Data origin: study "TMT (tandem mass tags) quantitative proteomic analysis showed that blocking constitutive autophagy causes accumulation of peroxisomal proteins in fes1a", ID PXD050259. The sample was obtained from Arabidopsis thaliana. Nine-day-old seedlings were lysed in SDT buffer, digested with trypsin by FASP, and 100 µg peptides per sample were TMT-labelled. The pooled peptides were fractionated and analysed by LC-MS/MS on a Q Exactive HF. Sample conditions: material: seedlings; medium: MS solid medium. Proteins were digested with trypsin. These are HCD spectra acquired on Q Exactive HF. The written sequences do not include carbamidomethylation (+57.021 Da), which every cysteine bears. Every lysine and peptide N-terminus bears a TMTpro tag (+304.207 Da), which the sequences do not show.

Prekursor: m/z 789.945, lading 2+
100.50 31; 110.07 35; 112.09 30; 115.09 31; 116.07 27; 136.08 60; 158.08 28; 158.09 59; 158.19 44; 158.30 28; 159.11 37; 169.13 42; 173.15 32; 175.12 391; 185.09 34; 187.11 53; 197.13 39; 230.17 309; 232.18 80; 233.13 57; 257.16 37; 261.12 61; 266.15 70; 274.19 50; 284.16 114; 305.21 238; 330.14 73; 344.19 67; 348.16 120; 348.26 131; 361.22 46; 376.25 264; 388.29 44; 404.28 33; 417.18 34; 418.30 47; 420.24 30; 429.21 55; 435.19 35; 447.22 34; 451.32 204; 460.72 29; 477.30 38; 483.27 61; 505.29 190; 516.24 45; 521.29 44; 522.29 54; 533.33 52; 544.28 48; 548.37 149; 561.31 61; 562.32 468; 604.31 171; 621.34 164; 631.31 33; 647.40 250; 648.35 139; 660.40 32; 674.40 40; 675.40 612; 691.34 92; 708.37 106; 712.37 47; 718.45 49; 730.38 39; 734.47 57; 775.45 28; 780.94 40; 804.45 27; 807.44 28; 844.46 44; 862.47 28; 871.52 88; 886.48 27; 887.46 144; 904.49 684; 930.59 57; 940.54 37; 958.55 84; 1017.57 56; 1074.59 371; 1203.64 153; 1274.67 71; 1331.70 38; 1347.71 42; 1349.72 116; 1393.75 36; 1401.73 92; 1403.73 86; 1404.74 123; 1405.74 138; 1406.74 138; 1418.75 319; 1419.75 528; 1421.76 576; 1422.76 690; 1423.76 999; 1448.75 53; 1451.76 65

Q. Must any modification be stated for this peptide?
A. None.

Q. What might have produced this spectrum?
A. AEGIPVSPYSVR
Match confidence: 0.99

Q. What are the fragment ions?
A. 112.09 -> imm(R-NH3), 136.08 -> imm(Y), 158.09 -> y(1)-NH3, 175.12 -> y(1), 257.16 -> y(2)-NH3, 266.15 -> int. PVS-H2O, 274.19 -> y(2), 284.16 -> int. PVS, 305.21 -> intact tag, 330.14 -> int. SPY-H2O, 344.19 -> y(3)-NH3, 348.16 -> int. SPY, 348.26 -> a(1), 361.22 -> y(3), 376.25 -> b(1), 435.19 -> int. SPYS, 447.22 -> int. VSPY, 477.30 -> a(2), 505.29 -> b(2), 544.28 -> int. PVSPY, 562.32 -> b(3), 604.31 -> y(5)-NH3, 621.34 -> y(5), 631.31 -> int. PVSPYS, 675.40 -> b(4), 691.34 -> y(6)-NH3, 708.37 -> y(6), 780.94 -> parent-H2O++, 807.44 -> y(7), 871.52 -> b(6), 886.48 -> y(8)-H2O, 887.46 -> y(8)-NH3, 904.49 -> y(8), 940.54 -> b(7)-H2O, 958.55 -> b(7), 1017.57 -> y(9), 1074.59 -> y(10), 1203.64 -> y(11)